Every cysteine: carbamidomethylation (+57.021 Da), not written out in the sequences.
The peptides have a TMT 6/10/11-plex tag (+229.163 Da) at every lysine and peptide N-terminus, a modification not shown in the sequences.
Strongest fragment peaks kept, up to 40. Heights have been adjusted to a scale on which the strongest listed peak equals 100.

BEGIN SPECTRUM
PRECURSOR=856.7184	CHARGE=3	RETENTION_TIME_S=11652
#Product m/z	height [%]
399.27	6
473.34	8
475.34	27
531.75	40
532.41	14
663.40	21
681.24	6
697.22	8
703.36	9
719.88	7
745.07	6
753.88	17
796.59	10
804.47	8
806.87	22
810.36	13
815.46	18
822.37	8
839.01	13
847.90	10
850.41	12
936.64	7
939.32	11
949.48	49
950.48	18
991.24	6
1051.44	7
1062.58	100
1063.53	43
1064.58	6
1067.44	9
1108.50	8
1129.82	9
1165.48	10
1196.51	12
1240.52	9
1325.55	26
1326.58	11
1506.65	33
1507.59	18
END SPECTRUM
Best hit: ATDEGFVIPDEGGPQEEQEEY, 0.90
Mods: only the fixed ones; Formula: C108[13C]4H163N24[15N]O44; Calculated monoisotopic mass: 2567.1390 Da; Explained intensity: 61%; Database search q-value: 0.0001; Species: Rattus norvegicus; Residues whose order the peaks leave open: A1-G5, P9-E11, P14-E16, E17-E19, E20-Y21
Fragment matches: 475.34 (b7^2); 531.75 (b8^2); 697.22 (y5); 703.36 (b5); 745.07 (y13-H2O^2); 822.37 (a6); 850.41 (b6); 936.64 (b16^2); 949.48 (b7); 950.48 (b7+i); 1051.44 (y8); 1062.58 (b8); 1063.53 (b8+i); 1108.50 (y9); 1129.82 (b19^2); 1165.48 (y10); 1506.65 (y13); 1507.59 (y13+i)

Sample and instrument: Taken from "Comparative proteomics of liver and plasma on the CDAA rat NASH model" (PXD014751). Taxonomy: Rattus norvegicus. Recorded for this sample: strain: Han Wistar (RjHan:WI); time: 12 weeks on diet; diet: CDAA and CSAA animals mixed in one TMT plex. Peptides were generated by digestion with trypsin. Run on Orbitrap Fusion Lumos, fragmented with CID. Fragment m/z values are accurate only to about 0.5.